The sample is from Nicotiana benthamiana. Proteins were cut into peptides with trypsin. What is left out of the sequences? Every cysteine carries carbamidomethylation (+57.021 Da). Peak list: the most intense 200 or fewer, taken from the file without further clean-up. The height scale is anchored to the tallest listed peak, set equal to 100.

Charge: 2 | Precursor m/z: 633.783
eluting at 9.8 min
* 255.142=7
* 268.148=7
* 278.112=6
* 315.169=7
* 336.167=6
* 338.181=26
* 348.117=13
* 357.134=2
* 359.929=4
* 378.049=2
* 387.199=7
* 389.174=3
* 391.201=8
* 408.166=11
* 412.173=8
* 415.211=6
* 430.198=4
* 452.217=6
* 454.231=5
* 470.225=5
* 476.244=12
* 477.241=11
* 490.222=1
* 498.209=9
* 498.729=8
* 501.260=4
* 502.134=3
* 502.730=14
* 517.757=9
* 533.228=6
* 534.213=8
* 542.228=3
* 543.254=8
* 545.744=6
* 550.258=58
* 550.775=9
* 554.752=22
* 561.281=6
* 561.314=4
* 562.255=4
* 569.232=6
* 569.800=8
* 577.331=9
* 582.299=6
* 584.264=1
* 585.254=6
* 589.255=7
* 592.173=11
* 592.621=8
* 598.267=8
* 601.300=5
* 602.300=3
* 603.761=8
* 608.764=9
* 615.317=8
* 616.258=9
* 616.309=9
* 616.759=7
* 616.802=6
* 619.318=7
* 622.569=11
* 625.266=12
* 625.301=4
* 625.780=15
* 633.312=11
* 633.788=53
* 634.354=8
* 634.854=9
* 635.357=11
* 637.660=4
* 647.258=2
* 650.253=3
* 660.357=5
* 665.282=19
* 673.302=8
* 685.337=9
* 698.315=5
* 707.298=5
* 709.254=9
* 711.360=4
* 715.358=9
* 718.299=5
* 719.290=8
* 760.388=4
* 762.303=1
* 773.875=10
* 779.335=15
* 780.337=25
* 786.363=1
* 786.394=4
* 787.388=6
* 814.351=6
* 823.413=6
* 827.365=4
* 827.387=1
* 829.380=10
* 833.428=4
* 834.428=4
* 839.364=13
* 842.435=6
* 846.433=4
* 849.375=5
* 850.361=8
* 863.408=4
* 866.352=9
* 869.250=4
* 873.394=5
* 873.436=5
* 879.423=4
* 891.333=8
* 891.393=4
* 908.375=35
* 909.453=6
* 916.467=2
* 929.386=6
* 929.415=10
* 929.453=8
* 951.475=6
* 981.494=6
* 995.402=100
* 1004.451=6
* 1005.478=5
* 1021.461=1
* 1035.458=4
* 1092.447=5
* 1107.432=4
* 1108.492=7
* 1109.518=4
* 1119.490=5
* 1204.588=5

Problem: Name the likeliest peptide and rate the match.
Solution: ASISENDPDYR
How sure: 0.99

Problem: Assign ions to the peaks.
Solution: 338.18 -> y2 | 470.23 -> b5-H2O | 498.21 -> y8(2+) | 533.23 -> y4-NH3 | 545.74 -> y9-H2O(2+) | 550.26 -> y4 | 554.75 -> y9(2+) | 584.26 -> b6-H2O | 585.25 -> b6-NH3 | 589.26 -> y10-H2O(2+) | 598.27 -> y10(2+) | 625.27 -> parent-NH3(2+) | 633.79 -> parent(2+) | 665.28 -> y5 | 762.30 -> y6-NH3 | 779.34 -> y6 | 786.36 -> a8 | 814.35 -> b8 | 891.33 -> y7-NH3 | 908.38 -> y7 | 929.39 -> b9 | 995.40 -> y8 | 1092.45 -> b10 | 1108.49 -> y9

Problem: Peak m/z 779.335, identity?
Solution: The ion y6 gives the peak at m/z 779.335; it corresponds to the last 6 residues (NDPDYR), charge 1+.

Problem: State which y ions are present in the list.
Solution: y2, y4, y5, y6, y7, y8, y9 and y10.

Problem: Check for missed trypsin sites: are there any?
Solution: There are none.

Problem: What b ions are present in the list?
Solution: b8, b9 and b10.